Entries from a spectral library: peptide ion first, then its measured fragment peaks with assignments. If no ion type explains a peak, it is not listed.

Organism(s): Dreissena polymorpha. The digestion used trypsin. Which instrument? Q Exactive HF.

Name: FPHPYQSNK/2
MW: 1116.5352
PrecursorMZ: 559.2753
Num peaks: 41
84.045 2 Q-NH3 immonium
84.081 26 K-NH3 immonium
87.056 3 N immonium
101.072 5 Q immonium
101.108 2 K immonium
110.072 100 H immonium
120.081 22 F immonium
129.103 62 y1-H2O
130.086 12 y1-NH3
136.076 6 Y immonium
147.113 22 y1
207.124 7 PH-CO internal
217.133 10 a2
227.119 3 b2-H2O
233.128 6 PY-CO internal
235.119 52 PH internal
244.130 5 y2-NH3
245.127 10 b2
261.125 4 PY internal
261.155 8 y2
292.130 1 YQ internal
348.188 11 y3
364.176 16 b3-H2O
368.684 11 y6 2+
382.188 21 b3
389.183 13 PYQ internal
428.209 15 y7-H2O 2+
437.215 30 y7 2+
458.238 2 y4-H2O
459.221 6 y4-NH3
476.250 8 y4
485.740 2 y8 2+
486.241 2 y8 2+ M+1
639.311 12 y5
718.349 2 y6-H2O
719.340 8 y6-NH3
736.362 76 y6
770.360 2 b6
839.381 2 b7-H2O
855.416 9 y7-H2O
873.416 6 y7
Confidence: very high

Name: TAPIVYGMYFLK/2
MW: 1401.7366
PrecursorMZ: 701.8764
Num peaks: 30
104.053 5 M immonium
120.081 30 F immonium
129.102 24 y1-H2O
130.087 10 y1-NH3
136.076 36 Y immonium
145.097 45 a2
147.113 22 y1
173.092 17 b2
242.186 2 y2-H2O
260.197 18 y2
270.146 13 b3
310.213 39 PIV internal
320.161 7 VYG internal
352.131 21 YGM internal
355.233 5 a4
383.229 5 b4
407.265 24 y3
424.223 4 YFL internal
451.202 3 VYGM internal
473.277 2 PIVY internal
499.201 9 GMYF internal
515.198 5 YGMY internal
530.297 3 PIVYG internal
570.330 20 y4
615.834 6 y10 2+
758.391 42 y6
921.454 68 y7
1020.521 100 y8
1133.611 23 y9
1230.656 10 y10
Confidence: very high

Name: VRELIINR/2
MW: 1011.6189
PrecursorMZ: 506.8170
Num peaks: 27
72.081 64 V immonium
84.045 8 E-H2O immonium
86.097 100 L/I immonium
87.056 9 N immonium
102.055 8 E immonium
112.087 22 R-NH3 immonium
158.093 19 y1-NH3
175.119 91 y1
239.150 44 b2-NH3
256.177 9 b2
272.135 25 y2-NH3
357.227 5 a3
368.193 20 b3-NH3
385.220 6 b3
402.246 14 y3
457.282 5 y7 2+
497.810 8 p-H2O 2+
498.305 49 b4
515.333 15 y4
583.393 15 a5
611.388 43 b5
628.410 28 y5
696.478 9 a6
724.468 21 b6
757.455 40 y6
838.511 18 b7
896.531 9 y7-NH3
Confidence: very high

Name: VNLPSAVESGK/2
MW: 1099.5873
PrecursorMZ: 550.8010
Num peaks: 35
84.045 4 E-H2O immonium
84.081 14 K-NH3 immonium
86.097 25 L/I immonium
102.056 1 E immonium
129.102 27 y1-H2O
130.087 5 y1-NH3
147.113 7 y1
157.097 1 PS-CO internal
159.077 1 SA internal
185.093 4 PS internal
186.124 10 a2
189.087 2 ES-CO internal
197.092 17 b2-NH3
200.140 7 NL-CO internal
204.134 4 y2
214.118 100 b2
217.082 2 ES internal
228.134 1 NL internal
229.118 2 VE internal
238.119 5 PSA-H2O internal
256.129 8 PSA internal
291.166 13 y3
327.203 13 b3
355.198 6 PSAV internal
387.703 12 y8 2+
402.198 8 y4-H2O
420.210 13 y4
484.239 7 PSAVE internal
519.276 7 y5
590.315 6 y6
677.347 16 y7
756.384 4 y8-H2O
774.398 60 y8
887.481 9 y9
1001.528 1 y10
Confidence: very high